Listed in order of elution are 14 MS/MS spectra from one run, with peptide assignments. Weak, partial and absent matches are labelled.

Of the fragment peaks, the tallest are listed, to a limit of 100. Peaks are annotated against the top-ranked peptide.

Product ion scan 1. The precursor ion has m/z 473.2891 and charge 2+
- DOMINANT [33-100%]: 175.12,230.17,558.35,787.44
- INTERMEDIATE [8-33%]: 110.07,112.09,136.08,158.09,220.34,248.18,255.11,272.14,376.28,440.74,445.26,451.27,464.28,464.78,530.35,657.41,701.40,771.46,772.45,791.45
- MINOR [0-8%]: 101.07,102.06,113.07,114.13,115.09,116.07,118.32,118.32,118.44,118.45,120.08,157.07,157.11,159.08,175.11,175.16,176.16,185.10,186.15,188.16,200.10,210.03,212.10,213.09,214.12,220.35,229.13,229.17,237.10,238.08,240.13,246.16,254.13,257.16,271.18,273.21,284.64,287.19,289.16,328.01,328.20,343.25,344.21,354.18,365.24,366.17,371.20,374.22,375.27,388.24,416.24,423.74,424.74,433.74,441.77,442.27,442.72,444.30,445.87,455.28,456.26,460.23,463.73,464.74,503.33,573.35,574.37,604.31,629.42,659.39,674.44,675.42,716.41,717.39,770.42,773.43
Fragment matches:
175.12,y1
289.16,y2
659.39,y6
287.19,b1
388.24,b2
445.26,b3
558.35,b4
657.41,b5
771.46,b6
157.11,y1-H2O
158.09,y1-NH3
272.14,y2-NH3
371.20,y3-NH3
530.35,a4
629.42,a5
464.28,precursor-H2O++
464.78,precursor-NH3++
112.09,R-NH3 immonium
230.17,tag ion
Ranked matches:
  (+229.16)-GTGIVNR (confidence 0.98)
Formula: C37[13C]4H73N12[15N]O12
Error: +3.2 ppm
Explained intensity: 49%
Neutral mass: 944.564 Da
Order not fixed by the main ion series: none

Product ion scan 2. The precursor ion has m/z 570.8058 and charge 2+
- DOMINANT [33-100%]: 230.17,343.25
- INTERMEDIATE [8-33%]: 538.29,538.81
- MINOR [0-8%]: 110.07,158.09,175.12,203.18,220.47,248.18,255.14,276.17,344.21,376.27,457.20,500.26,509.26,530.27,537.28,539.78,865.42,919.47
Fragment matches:
175.12,y1
344.21,b1
158.09,y1-NH3
538.81,precursor-CH4SO++
230.17,tag ion
Ranked matches:
  (+229.16)-NAYIQM(+15.99)R (confidence 0.90)
Formula: C46[13C]4H82N13[15N]O14S
Error: +0.9 ppm
Explained intensity: 33%
Neutral mass: 1139.597 Da
Order not fixed by the main ion series: A2-M6

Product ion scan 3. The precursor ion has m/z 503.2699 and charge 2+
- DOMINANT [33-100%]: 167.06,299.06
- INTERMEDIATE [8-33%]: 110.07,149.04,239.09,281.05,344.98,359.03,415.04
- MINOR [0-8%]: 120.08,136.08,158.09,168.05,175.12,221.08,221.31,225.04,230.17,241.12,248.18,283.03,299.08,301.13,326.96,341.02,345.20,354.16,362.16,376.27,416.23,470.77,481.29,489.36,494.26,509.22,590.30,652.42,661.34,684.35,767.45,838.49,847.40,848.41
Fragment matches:
175.12,y1
590.30,y6
661.34,y7
345.20,b1
416.23,b2
684.35,b6
158.09,y1-NH3
494.26,precursor-H2O++
120.08,F immonium
230.17,tag ion
Ranked matches:
  (+229.16)-DAPGGGFR (confidence 0.90)
Formula: C41[13C]4H69N12[15N]O13
Error: +1.0 ppm
Explained intensity: 7%
Neutral mass: 1004.525 Da
Order not fixed by the main ion series: P3-G6

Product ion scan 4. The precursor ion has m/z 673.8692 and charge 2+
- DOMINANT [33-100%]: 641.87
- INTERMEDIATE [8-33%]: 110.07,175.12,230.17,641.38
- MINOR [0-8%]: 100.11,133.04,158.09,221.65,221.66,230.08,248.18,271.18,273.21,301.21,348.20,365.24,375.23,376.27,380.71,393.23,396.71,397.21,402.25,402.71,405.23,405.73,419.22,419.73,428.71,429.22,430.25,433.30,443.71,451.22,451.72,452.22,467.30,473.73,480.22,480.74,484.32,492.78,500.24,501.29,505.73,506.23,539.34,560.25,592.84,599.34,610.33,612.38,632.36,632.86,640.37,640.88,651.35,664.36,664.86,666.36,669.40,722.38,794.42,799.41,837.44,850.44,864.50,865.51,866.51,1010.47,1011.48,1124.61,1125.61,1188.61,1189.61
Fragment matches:
175.12,y1
484.32,y4
612.38,y5
301.21,b1
430.25,b2
501.29,b3
158.09,y1-NH3
271.18,y2-NH3
467.30,y4-NH3
799.41,b6-CH4SO
273.21,a1
402.25,a2
641.87,precursor-CH4SO++
664.86,precursor-H2O++
230.17,tag ion
Ranked matches:
  (+229.16)-AEASM(+15.99)QPVLR (confidence 0.90)
Formula: C54[13C]4H100N15[15N]O18S
Error: +0.9 ppm
Explained intensity: 47%
Neutral mass: 1345.724 Da
Order not fixed by the main ion series: S4-M5, P7-L9

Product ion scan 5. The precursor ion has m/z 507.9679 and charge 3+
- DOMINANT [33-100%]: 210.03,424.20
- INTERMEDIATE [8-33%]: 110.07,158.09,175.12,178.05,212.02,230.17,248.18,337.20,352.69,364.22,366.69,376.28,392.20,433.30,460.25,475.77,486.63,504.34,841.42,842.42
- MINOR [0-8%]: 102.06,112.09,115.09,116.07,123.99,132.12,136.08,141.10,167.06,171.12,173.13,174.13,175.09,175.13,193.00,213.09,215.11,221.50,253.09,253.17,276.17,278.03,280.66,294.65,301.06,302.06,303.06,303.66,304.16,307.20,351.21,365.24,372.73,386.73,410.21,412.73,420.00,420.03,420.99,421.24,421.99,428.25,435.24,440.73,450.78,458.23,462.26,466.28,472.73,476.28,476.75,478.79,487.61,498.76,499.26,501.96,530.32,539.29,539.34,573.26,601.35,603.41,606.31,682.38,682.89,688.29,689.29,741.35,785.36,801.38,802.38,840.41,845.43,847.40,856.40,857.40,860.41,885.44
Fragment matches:
376.28,y1
433.30,y2
504.34,y3
603.41,y4
337.20,b4++
386.73,b5++
460.25,b6++
486.63,precursor-CH4SO+++
501.96,precursor-H2O+++
112.09,R-NH3 immonium
230.17,tag ion
Ranked matches:
  (+229.16)-RATDVM(+15.99)VAGK(+229.16) (confidence 0.90)
Formula: C59[13C]8H118N16[15N]2O19S
Error: +4.5 ppm
Explained intensity: 17%
Neutral mass: 1520.882 Da
Order not fixed by the main ion series: R1-D4

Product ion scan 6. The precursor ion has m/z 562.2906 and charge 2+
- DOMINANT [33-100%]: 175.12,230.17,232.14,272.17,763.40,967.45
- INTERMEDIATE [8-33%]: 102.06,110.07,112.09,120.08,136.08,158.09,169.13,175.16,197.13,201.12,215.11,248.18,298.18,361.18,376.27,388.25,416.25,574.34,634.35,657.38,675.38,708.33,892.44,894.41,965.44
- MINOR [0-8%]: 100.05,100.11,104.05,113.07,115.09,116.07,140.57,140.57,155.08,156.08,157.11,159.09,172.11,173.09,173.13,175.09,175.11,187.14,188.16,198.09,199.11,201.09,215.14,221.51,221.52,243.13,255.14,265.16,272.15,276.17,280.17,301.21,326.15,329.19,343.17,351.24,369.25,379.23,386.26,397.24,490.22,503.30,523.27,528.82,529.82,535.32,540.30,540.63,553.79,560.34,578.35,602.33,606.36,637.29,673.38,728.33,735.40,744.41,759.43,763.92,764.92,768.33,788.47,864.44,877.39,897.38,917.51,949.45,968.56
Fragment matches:
175.12,y1
232.14,y2
361.18,y3
490.22,y4
708.33,y6
416.25,b1
634.35,b3
763.40,b4
892.44,b5
157.11,y1-H2O
158.09,y1-NH3
215.11,y2-NH3
343.17,y3-H2O
388.25,a1
535.32,a2
606.36,a3
735.40,a4
864.44,a5
102.06,E immonium
112.09,R-NH3 immonium
120.08,F immonium
159.09,W immonium
230.17,tag ion
Ranked matches:
  (+229.16)-WFAEEGR (confidence 0.95)
Formula: C49[13C]4H75N12[15N]O14
Error: +0.5 ppm
Explained intensity: 45%
Neutral mass: 1122.567 Da
Order not fixed by the main ion series: F2-A3

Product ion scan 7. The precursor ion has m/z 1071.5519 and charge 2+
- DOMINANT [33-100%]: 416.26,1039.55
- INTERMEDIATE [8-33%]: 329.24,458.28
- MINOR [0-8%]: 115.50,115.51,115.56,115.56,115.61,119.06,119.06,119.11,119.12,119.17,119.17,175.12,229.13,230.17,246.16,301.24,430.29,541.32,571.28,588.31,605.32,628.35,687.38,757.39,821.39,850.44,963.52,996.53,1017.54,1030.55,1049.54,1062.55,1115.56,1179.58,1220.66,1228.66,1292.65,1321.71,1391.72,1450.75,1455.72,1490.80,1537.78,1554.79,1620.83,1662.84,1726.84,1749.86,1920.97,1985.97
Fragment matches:
175.12,y1
246.16,y2
416.26,y4
588.31,y6
687.38,y7
850.44,y8
963.52,y9
1220.66,y12
1321.71,y13
1450.75,y14
1537.78,y15
329.24,b1
458.28,b2
605.32,b3
821.39,b5
1179.58,b9
1292.65,b10
1455.72,b11
1554.79,b12
1726.84,b14
229.13,y2-NH3
571.28,y6-NH3
1749.86,y17-CH4SO
541.32,b3-CH4SO
628.35,b4-CH4SO
757.39,b5-CH4SO
1228.66,b10-CH4SO
1391.72,b11-CH4SO
1490.80,b12-CH4SO
1662.84,b14-CH4SO
301.24,a1
430.29,a2
1039.55,precursor-CH4SO++
1062.55,precursor-H2O++
230.17,tag ion
Ranked matches:
  (+229.16)-VEM(+15.99)SETGTVLYVGDGIAR (confidence 0.99)
Formula: C89[13C]4H153N22[15N]O32S
Error: +0.7 ppm
Explained intensity: 86%
Neutral mass: 2141.089 Da
Order not fixed by the main ion series: G7-V9, G13-D14, G15-I16

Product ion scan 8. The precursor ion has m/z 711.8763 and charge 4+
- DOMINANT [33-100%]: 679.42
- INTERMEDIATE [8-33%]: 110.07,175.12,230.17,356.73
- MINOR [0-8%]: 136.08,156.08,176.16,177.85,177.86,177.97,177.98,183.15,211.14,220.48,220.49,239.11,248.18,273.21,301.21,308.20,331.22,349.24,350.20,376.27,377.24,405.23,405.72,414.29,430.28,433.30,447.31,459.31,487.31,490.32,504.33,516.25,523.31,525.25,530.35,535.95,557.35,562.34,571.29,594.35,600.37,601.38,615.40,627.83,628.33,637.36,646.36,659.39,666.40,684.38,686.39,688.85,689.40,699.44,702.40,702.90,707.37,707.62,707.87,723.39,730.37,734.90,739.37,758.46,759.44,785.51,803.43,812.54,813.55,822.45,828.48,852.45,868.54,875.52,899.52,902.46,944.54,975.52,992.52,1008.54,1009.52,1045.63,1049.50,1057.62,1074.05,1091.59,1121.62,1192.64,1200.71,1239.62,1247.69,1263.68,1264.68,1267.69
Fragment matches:
376.27,y1
433.30,y2
562.34,y3
350.20,y4++
571.29,y8++
627.83,y9++
684.38,y10++
734.90,y11++
803.43,y12++
535.95,y12+++
646.36,b4
759.44,b5
975.52,b7
1239.62,b9
688.85,b10++
739.37,b11++
852.45,b13++
1009.52,b16++
405.23,y5-H2O++
405.72,y5-NH3++
730.37,b11-H2O++
707.37,precursor-H2O++++
707.62,precursor-NH3++++
110.07,H immonium
136.08,Y immonium
230.17,tag ion
628.33,y9++ isotope
707.87,precursor-NH3++++ isotope
Ranked matches:
  (+229.16)-SDTILTDYTHTIIGQEQHEGK(+229.16) (confidence 0.99)
Formula: C118[13C]8H200N30[15N]2O42
Error: +1.9 ppm
Explained intensity: 23%
Neutral mass: 2843.476 Da
Order not fixed by the main ion series: S1-I4, T6-D7, Y8-T9, G14-E16
Likely interfering peptide: (+229.16)-DVIETDM(+15.99)PIYPPAAK(+229.16) (3+), giving y2 447.31, b3 557.35, y4 615.40, b4 686.39, y6 875.52, b6 902.46, b7 1049.50

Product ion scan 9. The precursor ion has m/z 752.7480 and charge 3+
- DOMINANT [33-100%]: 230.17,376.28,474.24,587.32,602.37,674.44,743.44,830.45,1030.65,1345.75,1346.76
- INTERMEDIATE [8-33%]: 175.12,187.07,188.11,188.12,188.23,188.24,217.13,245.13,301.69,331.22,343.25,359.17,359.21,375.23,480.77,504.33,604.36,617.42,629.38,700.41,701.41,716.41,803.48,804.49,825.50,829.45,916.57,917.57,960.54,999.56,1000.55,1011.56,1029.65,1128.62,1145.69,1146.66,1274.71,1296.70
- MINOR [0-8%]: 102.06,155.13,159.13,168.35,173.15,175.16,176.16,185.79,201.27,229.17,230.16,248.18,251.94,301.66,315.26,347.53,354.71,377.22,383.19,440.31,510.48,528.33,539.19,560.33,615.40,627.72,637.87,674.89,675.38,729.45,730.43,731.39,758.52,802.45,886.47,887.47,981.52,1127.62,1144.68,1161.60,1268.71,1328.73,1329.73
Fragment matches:
376.28,y1
602.37,y3
301.69,y3++
716.41,y4
960.54,y6
480.77,y6++
528.33,b3
629.38,b4
825.50,b6
1011.56,b8
1296.70,b11
1128.62,precursor++
102.06,E immonium
230.17,tag ion
Ranked matches:
  (+229.16)-QGLTPVGEVGEPFNPEK(+229.16) (confidence 0.90)
Formula: C96[13C]8H164N22[15N]2O31
Error: +0.8 ppm
Explained intensity: 23%
Neutral mass: 2255.222 Da
Order not fixed by the main ion series: Q1-L3, P5-V6, G7-E8, V9-E11, P12-F13, P15-E16
Likely interfering peptide: (+229.16)-EDILEGLQK(+229.16) (2+), giving b2 474.24, y2 504.33, b3 587.32, y3 617.42, y4 674.44, b4 700.41, y5 803.48, b5 829.45, b6 886.47, y6 916.57, b7 999.56, y7 1029.65, b8 1127.62, y8 1144.68

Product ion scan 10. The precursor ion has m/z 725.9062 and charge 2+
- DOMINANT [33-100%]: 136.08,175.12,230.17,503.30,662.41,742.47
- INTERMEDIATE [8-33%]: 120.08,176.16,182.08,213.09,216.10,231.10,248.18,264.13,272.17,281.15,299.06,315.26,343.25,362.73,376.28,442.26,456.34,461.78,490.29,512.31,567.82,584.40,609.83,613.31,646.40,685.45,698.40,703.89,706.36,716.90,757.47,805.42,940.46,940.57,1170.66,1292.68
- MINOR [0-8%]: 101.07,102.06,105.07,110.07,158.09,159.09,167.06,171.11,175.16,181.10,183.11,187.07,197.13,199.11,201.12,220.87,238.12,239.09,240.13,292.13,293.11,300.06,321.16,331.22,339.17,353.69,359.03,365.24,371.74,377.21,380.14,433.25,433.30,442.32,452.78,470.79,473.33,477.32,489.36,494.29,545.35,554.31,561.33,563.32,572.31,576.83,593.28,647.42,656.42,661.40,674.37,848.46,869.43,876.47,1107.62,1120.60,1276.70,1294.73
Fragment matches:
175.12,y1
805.42,y7
1120.60,y10
331.22,b1
545.35,b3
646.40,b4
1276.70,b10
158.09,y1-NH3
716.90,precursor-H2O++
120.08,F immonium
230.17,tag ion
Ranked matches:
  (+229.16)-TTLTPLSAFDR (confidence 0.90)
Formula: C62[13C]4H108N15[15N]O20
Error: -3.6 ppm
Explained intensity: 16%
Neutral mass: 1449.798 Da
Order not fixed by the main ion series: T2-L3, P5-D10

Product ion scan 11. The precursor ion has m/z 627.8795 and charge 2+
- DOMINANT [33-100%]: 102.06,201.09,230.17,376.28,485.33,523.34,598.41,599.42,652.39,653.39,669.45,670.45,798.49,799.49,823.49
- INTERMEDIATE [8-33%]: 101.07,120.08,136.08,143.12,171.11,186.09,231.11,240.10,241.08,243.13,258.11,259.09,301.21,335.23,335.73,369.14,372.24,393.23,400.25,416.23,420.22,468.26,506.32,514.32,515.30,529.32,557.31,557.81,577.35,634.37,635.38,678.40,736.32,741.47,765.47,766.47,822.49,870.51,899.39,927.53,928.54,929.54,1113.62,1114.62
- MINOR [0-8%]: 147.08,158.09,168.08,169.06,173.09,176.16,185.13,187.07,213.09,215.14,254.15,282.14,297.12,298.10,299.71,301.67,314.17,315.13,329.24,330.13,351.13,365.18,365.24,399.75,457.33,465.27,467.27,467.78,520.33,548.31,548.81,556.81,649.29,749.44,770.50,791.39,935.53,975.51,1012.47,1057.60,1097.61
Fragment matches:
376.28,y1
520.33,y3
577.35,b3
678.40,b4
120.08,F immonium
230.17,tag ion
Ranked matches:
  (+229.16)-FTVTGSGK(+229.16) (confidence 0.90)
Formula: C51[13C]8H97N11[15N]2O16
Error: +4.7 ppm
Explained intensity: 11%
Neutral mass: 1253.744 Da
Order not fixed by the main ion series: F1-V3, S6-G7
Likely interfering peptide: (+229.16)-AAILAEEQGIEFK(+229.16) (3+), giving b2 372.24, b3 485.33, y2 523.34, b4 598.41, y3 652.39, b5 669.45, y4 765.47, b6 798.49, y5 822.49, b7 927.53

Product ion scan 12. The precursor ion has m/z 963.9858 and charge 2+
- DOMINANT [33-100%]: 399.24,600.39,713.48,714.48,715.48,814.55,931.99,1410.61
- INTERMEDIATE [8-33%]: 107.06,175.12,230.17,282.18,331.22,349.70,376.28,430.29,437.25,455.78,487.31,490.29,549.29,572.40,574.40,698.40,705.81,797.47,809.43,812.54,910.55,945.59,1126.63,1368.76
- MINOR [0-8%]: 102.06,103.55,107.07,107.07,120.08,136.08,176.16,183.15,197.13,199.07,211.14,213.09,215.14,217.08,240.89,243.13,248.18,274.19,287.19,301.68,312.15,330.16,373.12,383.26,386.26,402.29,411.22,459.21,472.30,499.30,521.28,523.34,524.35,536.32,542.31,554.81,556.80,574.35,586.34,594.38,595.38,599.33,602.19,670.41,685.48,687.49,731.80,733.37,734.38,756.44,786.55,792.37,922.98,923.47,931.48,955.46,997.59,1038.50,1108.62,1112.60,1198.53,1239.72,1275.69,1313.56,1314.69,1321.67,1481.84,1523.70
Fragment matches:
175.12,y1
287.19,b1
549.29,b3
792.37,b5
1275.69,b10
1314.69,y12-CH4SO
931.99,precursor-CH4SO++
955.46,precursor-NH3++
102.06,E immonium
120.08,F immonium
230.17,tag ion
Ranked matches:
  (+229.16)-GFDNELSGLLM(+15.99)QAMR (confidence 0.65)
  (+229.16)-GFDNELSGLLMQAM(+15.99)R (confidence 0.25)
Neutral mass: 1925.957 Da
Likely interfering peptide: (+229.16)-SPQGVVLSEIEIPDC(+57.02)NDC(+57.02)IVYVR (3+), giving y2 274.19, y3 437.25, y4 536.32, b3 542.31, b4 599.33, b5 698.40, b6 797.47, y6 809.43, b7 910.55, b8 997.59, y8 1038.50, b9 1126.63, y9 1198.53, b10 1239.72, y10 1313.56, b11 1368.76, y11 1410.61, b12 1481.84, y12 1523.70

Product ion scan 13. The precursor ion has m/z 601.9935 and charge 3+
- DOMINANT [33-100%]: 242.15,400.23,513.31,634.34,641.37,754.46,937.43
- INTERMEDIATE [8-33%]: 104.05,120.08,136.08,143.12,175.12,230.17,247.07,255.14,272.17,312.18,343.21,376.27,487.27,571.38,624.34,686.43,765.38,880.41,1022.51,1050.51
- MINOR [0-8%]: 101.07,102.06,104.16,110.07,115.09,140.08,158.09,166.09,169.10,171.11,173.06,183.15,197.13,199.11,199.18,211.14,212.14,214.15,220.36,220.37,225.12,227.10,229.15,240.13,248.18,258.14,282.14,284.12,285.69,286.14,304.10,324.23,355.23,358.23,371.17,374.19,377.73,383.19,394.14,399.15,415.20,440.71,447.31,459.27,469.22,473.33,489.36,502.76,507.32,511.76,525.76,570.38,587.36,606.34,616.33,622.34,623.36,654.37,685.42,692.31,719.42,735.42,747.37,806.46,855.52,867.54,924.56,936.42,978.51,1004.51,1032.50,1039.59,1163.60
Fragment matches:
175.12,y1
272.17,y2
343.21,y3
400.23,y4
513.31,y5
641.37,y6
754.46,y7
377.73,y7++
867.54,y8
924.56,y9
1039.59,y10
358.23,b2
487.27,b3
634.34,b4
765.38,b5
880.41,b6
937.43,b7
1050.51,b8
1163.60,b9
158.09,y1-NH3
255.14,y2-NH3
624.34,y6-NH3
616.33,b4-H2O
747.37,b5-H2O
1032.50,b8-H2O
459.27,a3
606.34,a4
1022.51,a8
143.12,internal GI-CO
169.10,internal AP
171.11,internal GI
173.06,internal DG
214.15,internal LQ-CO
242.15,internal LQ
247.07,internal MD
286.14,internal DGI
304.10,internal MDG
355.23,internal ILQ
394.14,internal FMD
101.07,Q immonium
102.06,E immonium
104.05,M immonium
120.08,F immonium
230.17,tag ion
Ranked matches:
  (+229.16)-GAEFMDGILQIGAPR (confidence 0.99)
Formula: C77[13C]4H131N20[15N]O23S
Error: +1.9 ppm
Explained intensity: 76%
Neutral mass: 1802.959 Da
Order not fixed by the main ion series: G1-A2

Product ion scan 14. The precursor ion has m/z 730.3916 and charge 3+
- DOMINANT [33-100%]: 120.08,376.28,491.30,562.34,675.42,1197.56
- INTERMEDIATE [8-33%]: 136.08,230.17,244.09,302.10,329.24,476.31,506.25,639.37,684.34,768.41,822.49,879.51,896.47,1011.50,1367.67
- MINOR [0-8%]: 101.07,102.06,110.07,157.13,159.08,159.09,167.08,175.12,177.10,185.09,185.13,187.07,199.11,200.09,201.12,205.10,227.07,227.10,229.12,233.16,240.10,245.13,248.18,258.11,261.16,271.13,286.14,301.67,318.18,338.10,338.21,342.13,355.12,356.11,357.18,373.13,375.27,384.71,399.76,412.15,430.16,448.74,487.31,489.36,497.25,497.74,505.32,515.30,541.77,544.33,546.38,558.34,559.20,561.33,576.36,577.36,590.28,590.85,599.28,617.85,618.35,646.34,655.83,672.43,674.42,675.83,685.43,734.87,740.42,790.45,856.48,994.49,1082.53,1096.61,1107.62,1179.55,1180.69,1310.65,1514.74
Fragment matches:
376.28,y1
491.30,y2
562.34,y3
675.42,y4
338.21,y4++
822.49,y5
879.51,y6
1107.62,y8
329.24,b1
476.31,b2
639.37,b3
768.41,b4
896.47,b5
1011.50,b6
1082.53,b7
1197.56,b8
1310.65,b9
1367.67,b10
1514.74,b11
544.33,y3-H2O
1179.55,b8-H2O
740.42,a4
157.13,internal LA-CO
159.08,internal DA-CO
177.10,internal GF-CO
185.13,internal LA
187.07,internal DA
201.12,internal DL-CO
205.10,internal GF
229.12,internal DL
233.16,internal FL-CO
240.10,internal EQ-H2O
244.09,internal QD
258.11,internal EQ
261.16,internal FL
286.14,internal DLG
302.10,internal DAD
318.18,internal LGF
355.12,internal EQD-H2O
357.18,internal ADLG
373.13,internal EQD
430.16,internal QDAD
101.07,Q immonium
102.06,E immonium
120.08,F immonium
136.08,Y immonium
230.17,tag ion
Ranked matches:
  (+229.16)-VFYEQDADLGFLADK(+229.16) (confidence 0.99)
Formula: C96[13C]8H155N19[15N]2O30
Error: +3.3 ppm
Explained intensity: 79%
Neutral mass: 2188.153 Da
Order not fixed by the main ion series: none

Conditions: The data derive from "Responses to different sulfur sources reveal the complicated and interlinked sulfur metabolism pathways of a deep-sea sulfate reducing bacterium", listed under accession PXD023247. Species of origin: Oceanidesulfovibrio marinus. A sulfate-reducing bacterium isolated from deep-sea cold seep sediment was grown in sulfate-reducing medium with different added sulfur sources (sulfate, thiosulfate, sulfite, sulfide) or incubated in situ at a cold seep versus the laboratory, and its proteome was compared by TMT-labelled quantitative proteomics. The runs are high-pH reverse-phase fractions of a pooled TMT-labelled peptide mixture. Conditions of this sample: run type: fraction series; strain: CS1; material: cells. Protein cleavage by trypsin. MS instrument: Q Exactive Plus | fragmentation: HCD.